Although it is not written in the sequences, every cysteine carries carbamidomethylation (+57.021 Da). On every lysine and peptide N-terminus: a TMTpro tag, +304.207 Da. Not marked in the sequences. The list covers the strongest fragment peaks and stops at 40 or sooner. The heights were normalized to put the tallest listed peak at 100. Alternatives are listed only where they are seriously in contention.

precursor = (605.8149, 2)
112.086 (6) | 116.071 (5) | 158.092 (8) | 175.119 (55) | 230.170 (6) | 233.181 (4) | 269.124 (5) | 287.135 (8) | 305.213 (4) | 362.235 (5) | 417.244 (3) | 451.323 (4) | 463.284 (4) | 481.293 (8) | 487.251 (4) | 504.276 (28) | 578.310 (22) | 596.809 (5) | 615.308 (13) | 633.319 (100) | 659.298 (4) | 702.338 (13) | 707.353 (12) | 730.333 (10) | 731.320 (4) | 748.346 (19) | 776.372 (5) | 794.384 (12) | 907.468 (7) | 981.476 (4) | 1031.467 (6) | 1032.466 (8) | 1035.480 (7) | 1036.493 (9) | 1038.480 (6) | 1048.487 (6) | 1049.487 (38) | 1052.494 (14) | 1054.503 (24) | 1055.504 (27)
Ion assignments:
* 175.119 = y1 +R
* 417.244 = y3 +LE
* 504.276 = y4 +S
* 633.319 = y5 +E
* 748.346 = y6 +D
* 463.284 = b2 +AS
* 578.310 = b3 +D
* 707.353 = b4 +E
* 794.384 = b5 +S
* 907.468 = b6 +L
* 158.092 = y1-NH3
* 287.135 = y2-NH3
* 487.251 = y4-NH3
* 615.308 = y5-H2O
* 730.333 = y6-H2O
* 731.320 = y6-NH3
* 776.372 = b5-H2O
* 596.809 = precursor-H2O(2+)
* 112.086 = R-NH3 immonium
* 305.213 = cleaved tag
Interpretation: ASDESLER
Posterior probability: 50%
Not ruled out: ASDSELER (confidence 25%)

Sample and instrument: The sample comes from Homo sapiens. Digestion protease: trypsin. Recorded with HCD fragmentation (instrument: Orbitrap Astral).